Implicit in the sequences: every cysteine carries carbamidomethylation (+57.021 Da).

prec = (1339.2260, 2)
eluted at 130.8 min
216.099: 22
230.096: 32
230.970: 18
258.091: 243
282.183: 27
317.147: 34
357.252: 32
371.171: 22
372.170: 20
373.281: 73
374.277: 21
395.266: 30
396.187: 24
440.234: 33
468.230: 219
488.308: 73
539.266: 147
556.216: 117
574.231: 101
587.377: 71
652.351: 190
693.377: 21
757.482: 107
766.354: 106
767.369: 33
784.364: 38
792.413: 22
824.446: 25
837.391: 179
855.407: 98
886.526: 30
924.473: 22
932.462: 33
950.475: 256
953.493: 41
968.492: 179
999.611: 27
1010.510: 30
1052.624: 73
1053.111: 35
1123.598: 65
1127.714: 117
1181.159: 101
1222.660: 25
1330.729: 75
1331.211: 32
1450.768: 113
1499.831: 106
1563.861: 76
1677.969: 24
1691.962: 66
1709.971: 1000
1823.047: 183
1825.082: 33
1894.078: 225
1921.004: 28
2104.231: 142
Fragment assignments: 373.281 is y3 +LIK | 488.308 is y4 +D | 587.377 is y5 +V | 757.482 is y7 +GI | 886.526 is y8 +E | 999.611 is y9 +L | 1127.714 is y10 +K | 1499.831 is y14 | 1709.971 is y16 +PI | 1823.047 is y17 +L | 1894.078 is y18 +A | 2104.231 is y20 +PI | 1052.624 is y20++ | 1181.159 is y22++ +PC | 216.099 is b3 +TGG | 317.147 is b4 +T | 574.231 is b6 +PC | 784.364 is b8 +PI | 855.407 is b9 +A | 968.492 is b10 +L | 1921.004 is b19 | 1691.962 is y16-H2O | 396.187 is b5-H2O | 556.216 is b6-H2O | 766.354 is b8-H2O | 837.391 is b9-H2O | 950.475 is b10-H2O | 1330.729 is p-NH3++ | 230.096 is int(PC-CO) | 258.091 is int(PC) | 282.183 is int(PIA) | 395.266 is int(PIAL) | 468.230 is int(PCPI) | 539.266 is int(PCPIA) | 652.351 is int(PCPIAL)
Rank 1: TGGTPCPIALPIGAEDKLEGIVDLIK (confident)
Modifications: only the fixed ones | Mass error: -1.3 ppm | Intensity explained: 85% | Protein match: Elongation factor G (fusA, A1B023) | Protein positions: 168-193 | Protein's organism: Paracoccus denitrificans | Precursor neutral mass: 2676.437 Da

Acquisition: Organism: Paracoccus denitrificans PD1222. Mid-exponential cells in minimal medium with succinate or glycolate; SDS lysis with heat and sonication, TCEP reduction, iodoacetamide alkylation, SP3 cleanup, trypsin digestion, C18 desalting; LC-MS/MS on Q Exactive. Conditions of this sample: strain: PD1222; material: cells; time: mid-exponential phase; extract: SDS lysate, tryptic peptides (SP3). Digestion of the proteins employed trypsin. Spectrometer: Q Exactive.